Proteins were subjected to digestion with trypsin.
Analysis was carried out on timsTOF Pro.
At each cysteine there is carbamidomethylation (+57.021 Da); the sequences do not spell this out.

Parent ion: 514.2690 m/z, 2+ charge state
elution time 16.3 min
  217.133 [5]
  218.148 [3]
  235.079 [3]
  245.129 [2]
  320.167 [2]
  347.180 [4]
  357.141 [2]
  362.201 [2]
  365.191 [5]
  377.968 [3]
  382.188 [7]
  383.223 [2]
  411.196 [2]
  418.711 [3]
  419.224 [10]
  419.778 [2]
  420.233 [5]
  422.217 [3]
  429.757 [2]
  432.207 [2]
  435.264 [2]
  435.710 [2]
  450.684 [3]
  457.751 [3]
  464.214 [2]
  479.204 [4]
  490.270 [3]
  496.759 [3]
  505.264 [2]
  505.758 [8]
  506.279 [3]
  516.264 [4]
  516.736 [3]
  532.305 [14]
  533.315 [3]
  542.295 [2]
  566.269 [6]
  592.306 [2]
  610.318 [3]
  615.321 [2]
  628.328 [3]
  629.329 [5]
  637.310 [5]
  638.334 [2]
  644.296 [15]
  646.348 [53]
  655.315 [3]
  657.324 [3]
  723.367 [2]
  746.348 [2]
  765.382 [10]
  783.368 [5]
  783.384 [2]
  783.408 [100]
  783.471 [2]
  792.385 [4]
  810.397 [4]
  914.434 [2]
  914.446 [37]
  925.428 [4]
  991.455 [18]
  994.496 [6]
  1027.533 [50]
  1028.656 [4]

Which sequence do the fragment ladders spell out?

The precursor's neutral mass is 1026.523 Da, given m/z 514.2690 and charge 2+.

The y series is read from the C-terminus and starts from water plus a proton (19.018):
y2 218.148: +199.130 = possibly A + K
y4 362.201: +144.053 = possibly G + S
y5 419.224: +57.023 = G
y6 532.305: +113.081 = L/I
y7 646.348: +114.043 = N
y8 783.408: +137.060 = H
y9 914.446: +131.038 = M
MH+ - last y ion: 113.08 = L/I

The b ladder begins at 1.007 (a proton) and is read from the N-terminus:
b2 245.129: +244.122 = possibly F + P, or L/I + M
b3 382.188: +137.059 = H
b ion 723.367: +341.179 = residues left unassigned
b ion 810.397: +87.030 = S
Difference between MH+ less water and the last b ion: 199.12 = possibly A + K

The complement of y 362.201 lies 57.03 from b 723.367: G

The steps fix LMHNLGGS(199.130 Da), where a mass stands for residues that they leave open. Read L as L or I.

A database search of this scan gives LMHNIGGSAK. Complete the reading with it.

Gap 199.130 -> AK (199.132)
The whole peptide comes to 1026.528 Da, against 1026.523 measured.

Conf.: very high
Peak annotations: a2 at 217.133 | y2 at 218.148 | b2 at 245.129 | y4 at 362.201 | HNI internal at 365.191 | b3 at 382.188 | y5 at 419.224 | b9-H2O 2+ at 432.207 | b4-NH3 at 479.204 | precursor-H2O 2+ at 505.264 | precursor-NH3 2+ at 505.758 | y6 at 532.305 | y7-NH3 at 629.329 | y7 at 646.348 | b7 at 723.367 | y8 at 783.408 | b8-H2O at 792.385 | b8 at 810.397 | y9 at 914.446 | precursor at 1027.533